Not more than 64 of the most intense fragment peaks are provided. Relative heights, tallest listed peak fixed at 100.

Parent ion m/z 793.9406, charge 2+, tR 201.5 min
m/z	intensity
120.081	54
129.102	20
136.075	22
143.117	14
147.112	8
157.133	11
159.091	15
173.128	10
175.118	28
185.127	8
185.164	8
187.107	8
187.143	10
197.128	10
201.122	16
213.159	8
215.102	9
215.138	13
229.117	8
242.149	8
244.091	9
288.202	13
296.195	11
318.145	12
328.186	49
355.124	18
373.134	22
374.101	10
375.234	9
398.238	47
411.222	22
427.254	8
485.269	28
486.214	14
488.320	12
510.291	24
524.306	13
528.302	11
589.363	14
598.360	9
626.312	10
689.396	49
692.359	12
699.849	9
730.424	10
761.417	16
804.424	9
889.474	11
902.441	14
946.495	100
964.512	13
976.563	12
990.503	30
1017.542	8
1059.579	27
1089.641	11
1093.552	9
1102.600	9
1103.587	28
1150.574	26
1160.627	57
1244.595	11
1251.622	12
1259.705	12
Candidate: VDIVTIGQYLSPGPK
Confidence: 99%
Lower-ranked matches: n/a
Formula: C73H119N17O22
Theoretical neutral mass: 1585.8716 Da
Precursor mass error: -3.1 ppm
Matched intensity: 41%
Bond coverage: 11 of 14
Measured neutral mass: 1585.867 Da
Stretches of unproven order: V1-D2, P12-P14
Peaks accounted for:
120.081	54	?
129.102	20	y1-H2O
136.075	22	immonium Y
143.117	14	?
147.112	8	y1
157.133	11	?
159.091	15	?
173.128	10	?
175.118	28	?
185.127	8	?
185.164	8	?
187.107	8	a2
187.143	10	?
197.128	10	?
201.122	16	?
213.159	8	?
215.102	9	b2
215.138	13	?
229.117	8	?
242.149	8	?
244.091	9	?
288.202	13	?
296.195	11	?
318.145	12	?
328.186	49	b3
355.124	18	?
373.134	22	?
374.101	10	?
375.234	9	?
398.238	47	y4
411.222	22	?
427.254	8	b4
485.269	28	y5
486.214	14	?
488.320	12	?
510.291	24	b5-H2O
524.306	13	?
528.302	11	b5
589.363	14	?
598.360	9	y6
626.312	10	?
689.396	49	?
692.359	12	?
699.849	9	?
730.424	10	?
761.417	16	y7
804.424	9	?
889.474	11	y8
902.441	14	?
946.495	100	y9
964.512	13	?
976.563	12	?
990.503	30	?
1017.542	8	?
1059.579	27	y10
1089.641	11	?
1093.552	9	?
1102.600	9	b10
1103.587	28	?
1150.574	26	?
1160.627	57	y11
1244.595	11	?
1251.622	12	?
1259.705	12	y12

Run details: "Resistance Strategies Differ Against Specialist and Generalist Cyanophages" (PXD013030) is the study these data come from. The sample: organism: Synechococcus; treatment: cyanophage infection. Digestion was done with trypsin. Setup: Q Exactive, HCD.